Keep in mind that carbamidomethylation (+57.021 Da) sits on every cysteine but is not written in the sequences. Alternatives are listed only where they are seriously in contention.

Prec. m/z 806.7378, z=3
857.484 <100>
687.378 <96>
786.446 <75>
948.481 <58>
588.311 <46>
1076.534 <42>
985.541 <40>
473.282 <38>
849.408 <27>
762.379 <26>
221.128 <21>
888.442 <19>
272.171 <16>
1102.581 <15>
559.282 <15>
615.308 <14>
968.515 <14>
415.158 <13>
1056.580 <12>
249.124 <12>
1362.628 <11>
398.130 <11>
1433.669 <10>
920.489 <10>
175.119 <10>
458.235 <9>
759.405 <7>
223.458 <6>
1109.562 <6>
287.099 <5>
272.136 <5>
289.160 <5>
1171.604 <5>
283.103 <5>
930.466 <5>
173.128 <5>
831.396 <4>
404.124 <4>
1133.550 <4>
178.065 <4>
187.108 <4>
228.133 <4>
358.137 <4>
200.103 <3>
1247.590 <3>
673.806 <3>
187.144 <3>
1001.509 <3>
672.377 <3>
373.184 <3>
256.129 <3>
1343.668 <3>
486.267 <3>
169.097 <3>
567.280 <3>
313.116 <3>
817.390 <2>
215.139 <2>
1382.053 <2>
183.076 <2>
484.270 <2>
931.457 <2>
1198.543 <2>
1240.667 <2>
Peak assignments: {"int. SV-H2O": 169.097, "y1": 175.119, "int. SV": 187.108, "int. AQ": 200.103, "int. VQ": 228.133, "y2-NH3": 272.136, "int. GND": 287.099, "y2": 289.160, "int. GNDA": 358.137, "b3": 373.184, "int. QGND": 415.158, "y4": 473.282, "y9-H2O²⁺": 484.270, "b4": 486.267, "b10²⁺": 567.280, "y5": 588.311, "b5": 615.308, "y6": 687.378, "b6": 762.379, "y7": 786.446, "b7-H2O": 831.396, "b7": 849.408, "y8": 857.484, "a8": 920.489, "b8-H2O": 930.466, "b8-NH3": 931.457, "b8": 948.481, "y9-NH3": 968.515, "y9": 985.541, "y10": 1056.580, "b9": 1076.534, "b10": 1133.550, "y11": 1171.604, "b11": 1247.590, "b12": 1362.628, "b13": 1433.669}
Best match: SERLEFSVQGNDAQAVVDALNR [99%]
Modified residues: none | Molecular formula: C101H164N32O37 | Calculated monoisotopic mass: 2417.1935 Da | Mass error: -0.8 ppm | Matched intensity: 79% | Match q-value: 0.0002 | Protein's organism: Nitrososphaera viennensis

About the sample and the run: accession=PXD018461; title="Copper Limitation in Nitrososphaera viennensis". The sample is from Nitrososphaera viennensis EN76. Conditions of this sample: strain: EN76; material: cells; treatment: copper limitation (TETA chelator); time: 13 days; extract: TRIzol protein extract. The digesting enzyme was trypsin. Instrument | Q Exactive Plus. Fragment peaks have been charge-reduced to 1+ wherever their charge could be determined.